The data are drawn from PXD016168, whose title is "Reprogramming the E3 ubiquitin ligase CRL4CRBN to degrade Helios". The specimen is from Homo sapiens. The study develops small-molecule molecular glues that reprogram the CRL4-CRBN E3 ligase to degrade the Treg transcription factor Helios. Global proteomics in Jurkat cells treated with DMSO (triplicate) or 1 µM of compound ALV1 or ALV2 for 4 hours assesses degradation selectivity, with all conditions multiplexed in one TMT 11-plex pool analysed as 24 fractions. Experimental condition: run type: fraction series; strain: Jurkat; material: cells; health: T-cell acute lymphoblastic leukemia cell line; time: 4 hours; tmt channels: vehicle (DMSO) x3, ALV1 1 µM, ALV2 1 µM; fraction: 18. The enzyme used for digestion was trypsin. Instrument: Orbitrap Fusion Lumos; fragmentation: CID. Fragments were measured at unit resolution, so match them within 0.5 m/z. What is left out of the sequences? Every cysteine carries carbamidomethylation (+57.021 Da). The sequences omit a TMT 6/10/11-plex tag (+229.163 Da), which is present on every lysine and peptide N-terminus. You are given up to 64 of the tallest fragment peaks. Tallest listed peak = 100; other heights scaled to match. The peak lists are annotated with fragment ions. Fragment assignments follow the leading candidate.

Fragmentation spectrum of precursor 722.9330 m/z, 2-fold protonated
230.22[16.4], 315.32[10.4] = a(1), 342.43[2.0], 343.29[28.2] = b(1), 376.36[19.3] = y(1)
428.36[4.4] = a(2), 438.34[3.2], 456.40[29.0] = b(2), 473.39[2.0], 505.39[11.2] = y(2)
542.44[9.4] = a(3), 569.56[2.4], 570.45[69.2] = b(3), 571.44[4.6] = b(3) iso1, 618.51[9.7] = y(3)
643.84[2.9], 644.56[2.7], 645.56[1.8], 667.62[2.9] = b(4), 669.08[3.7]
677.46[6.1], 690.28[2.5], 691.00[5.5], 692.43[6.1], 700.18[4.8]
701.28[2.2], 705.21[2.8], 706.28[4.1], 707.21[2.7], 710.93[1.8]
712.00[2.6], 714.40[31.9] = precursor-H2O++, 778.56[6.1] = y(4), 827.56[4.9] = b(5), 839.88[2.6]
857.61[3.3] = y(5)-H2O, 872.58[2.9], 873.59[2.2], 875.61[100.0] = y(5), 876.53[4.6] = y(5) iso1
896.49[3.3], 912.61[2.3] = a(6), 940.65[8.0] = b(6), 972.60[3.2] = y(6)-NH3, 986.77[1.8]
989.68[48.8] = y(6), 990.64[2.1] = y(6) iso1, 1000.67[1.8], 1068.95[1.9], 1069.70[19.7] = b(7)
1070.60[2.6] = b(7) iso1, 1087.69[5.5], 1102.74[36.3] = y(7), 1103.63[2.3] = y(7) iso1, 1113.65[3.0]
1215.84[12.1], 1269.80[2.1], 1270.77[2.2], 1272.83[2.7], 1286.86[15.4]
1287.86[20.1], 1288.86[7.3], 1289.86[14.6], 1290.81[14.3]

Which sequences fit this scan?
LLNPCLEK (prob. 0.99)

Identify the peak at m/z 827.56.
The signal at m/z 827.56 corresponds to b(5), namely the first 5 residues (LLNPC), charge 1+.

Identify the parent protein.
Transformation/transcription domain-associated protein (TRRAP, Q9Y4A5), residues 3551 to 3558.

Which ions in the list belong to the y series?
y1, y2, y3, y4, y5, y6 and y7.

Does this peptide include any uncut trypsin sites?
None.